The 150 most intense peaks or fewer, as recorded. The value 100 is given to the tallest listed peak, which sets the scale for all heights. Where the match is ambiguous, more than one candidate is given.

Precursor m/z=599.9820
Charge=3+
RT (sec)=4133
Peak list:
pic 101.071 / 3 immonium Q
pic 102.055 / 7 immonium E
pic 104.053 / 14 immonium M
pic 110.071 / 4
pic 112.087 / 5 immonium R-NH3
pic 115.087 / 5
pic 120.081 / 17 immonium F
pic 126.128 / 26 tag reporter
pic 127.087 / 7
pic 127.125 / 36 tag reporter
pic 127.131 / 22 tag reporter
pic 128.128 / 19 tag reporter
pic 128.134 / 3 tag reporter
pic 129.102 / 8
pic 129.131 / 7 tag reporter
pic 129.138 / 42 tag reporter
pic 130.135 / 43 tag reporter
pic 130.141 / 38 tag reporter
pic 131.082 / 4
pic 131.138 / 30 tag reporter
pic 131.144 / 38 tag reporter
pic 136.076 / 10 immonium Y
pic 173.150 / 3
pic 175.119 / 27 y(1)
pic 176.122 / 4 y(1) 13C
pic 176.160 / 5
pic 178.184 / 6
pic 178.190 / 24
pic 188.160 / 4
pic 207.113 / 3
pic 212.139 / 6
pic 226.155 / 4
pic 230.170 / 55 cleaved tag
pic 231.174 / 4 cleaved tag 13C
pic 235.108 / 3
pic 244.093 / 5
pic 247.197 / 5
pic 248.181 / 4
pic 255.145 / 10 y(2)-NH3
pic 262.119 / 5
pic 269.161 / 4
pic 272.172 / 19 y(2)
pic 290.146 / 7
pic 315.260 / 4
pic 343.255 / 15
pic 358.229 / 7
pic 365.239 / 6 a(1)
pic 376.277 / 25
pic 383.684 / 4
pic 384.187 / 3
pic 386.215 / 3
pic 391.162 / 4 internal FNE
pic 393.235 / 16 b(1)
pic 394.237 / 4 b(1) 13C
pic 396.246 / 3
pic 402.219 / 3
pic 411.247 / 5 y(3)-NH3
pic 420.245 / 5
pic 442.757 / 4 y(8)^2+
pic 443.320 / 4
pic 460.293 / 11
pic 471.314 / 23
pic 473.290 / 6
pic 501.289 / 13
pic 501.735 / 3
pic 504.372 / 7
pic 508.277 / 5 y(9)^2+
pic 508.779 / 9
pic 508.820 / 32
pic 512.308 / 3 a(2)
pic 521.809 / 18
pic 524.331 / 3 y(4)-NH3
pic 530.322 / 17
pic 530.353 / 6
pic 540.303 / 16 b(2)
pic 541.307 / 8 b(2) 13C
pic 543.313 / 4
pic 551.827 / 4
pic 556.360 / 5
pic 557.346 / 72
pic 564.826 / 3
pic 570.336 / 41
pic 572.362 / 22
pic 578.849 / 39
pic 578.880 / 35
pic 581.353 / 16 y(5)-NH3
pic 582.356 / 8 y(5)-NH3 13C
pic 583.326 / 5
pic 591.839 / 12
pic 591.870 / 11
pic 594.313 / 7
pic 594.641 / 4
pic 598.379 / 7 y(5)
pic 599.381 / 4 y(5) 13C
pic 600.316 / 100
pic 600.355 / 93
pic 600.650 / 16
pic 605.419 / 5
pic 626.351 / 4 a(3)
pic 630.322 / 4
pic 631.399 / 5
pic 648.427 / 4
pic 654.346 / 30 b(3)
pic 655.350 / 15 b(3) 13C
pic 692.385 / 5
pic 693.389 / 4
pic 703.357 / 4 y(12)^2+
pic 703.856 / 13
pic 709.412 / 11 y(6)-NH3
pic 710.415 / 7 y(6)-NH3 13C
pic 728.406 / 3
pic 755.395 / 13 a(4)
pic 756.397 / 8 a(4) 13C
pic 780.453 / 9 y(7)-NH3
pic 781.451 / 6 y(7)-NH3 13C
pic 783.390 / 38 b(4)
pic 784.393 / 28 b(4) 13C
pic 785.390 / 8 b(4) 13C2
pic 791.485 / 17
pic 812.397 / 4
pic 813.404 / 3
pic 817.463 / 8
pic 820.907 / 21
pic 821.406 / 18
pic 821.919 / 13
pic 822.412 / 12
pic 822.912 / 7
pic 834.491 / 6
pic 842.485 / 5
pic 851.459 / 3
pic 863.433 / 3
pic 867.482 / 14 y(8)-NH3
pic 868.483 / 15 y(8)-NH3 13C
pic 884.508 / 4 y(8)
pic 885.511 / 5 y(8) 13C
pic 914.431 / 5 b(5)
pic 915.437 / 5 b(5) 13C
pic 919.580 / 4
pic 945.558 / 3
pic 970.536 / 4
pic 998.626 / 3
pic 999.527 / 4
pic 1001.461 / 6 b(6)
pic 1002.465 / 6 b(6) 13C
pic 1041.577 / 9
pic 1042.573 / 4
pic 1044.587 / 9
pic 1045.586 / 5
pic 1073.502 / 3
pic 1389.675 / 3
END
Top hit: (tmt)-YFNEMSAQGLRPR - high
Modified residues: a TMT 6/10/11-plex tag on the N-terminus | Precursor mass error: +2.6 ppm | Backbone bonds with an ion: 9 of 12 | Protein match: Coiled-coil domain-containing protein 6 (CCDC6, Q16204) | Protein's organism: Homo sapiens | Order not fixed by the main ion series: A7-Q8, G9-R11

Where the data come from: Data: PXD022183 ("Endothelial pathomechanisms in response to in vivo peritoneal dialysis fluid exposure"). Sample from Homo sapiens. The digest was prepared with trypsin. Which instrument and fragmentation? Q Exactive and HCD.